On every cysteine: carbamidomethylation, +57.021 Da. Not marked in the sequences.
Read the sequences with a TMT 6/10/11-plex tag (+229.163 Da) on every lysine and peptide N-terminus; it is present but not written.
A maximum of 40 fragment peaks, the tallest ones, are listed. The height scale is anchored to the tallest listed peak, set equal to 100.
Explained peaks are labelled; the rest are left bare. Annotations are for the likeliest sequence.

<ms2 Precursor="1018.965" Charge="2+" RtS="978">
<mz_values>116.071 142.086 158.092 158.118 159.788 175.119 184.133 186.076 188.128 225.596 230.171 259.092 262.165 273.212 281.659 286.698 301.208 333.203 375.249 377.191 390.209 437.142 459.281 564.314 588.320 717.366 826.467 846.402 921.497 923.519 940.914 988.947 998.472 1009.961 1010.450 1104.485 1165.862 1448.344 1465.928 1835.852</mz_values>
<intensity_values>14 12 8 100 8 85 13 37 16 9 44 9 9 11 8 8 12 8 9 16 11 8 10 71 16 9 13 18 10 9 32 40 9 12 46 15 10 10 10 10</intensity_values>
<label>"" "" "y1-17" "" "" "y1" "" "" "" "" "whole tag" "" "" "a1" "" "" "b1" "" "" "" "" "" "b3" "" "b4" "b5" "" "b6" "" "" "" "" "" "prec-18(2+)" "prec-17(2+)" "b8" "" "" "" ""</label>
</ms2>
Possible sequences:
- AGTEEEEEEEEQSRR	confident, 99%
Modifications: only the fixed ones | Theoretical neutral mass: 2035.9133 Da | Cleavages seen: 7 of 14 | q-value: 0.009 | Protein: Proteasome assembly chaperone 1 (Psmg1, Q9JK23) | Location: 16-30 | Precursor neutral mass: 2035.915 Da | Order taken from the database: G2-T3, E9-R14

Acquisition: The sample originates from Mus musculus. Experimental condition: strain: C57BL/6 background; material: tibialis anterior muscle; health: mixed: healthy and Duchenne muscular dystrophy models; time: 80 weeks of age; multiplexed genotypes: wild type, mdx, mdx52 (3 mice each); fraction: IEF fraction 24. Protease used: trypsin. Mass spectrometer: Q Exactive. Fragmentation method: HCD.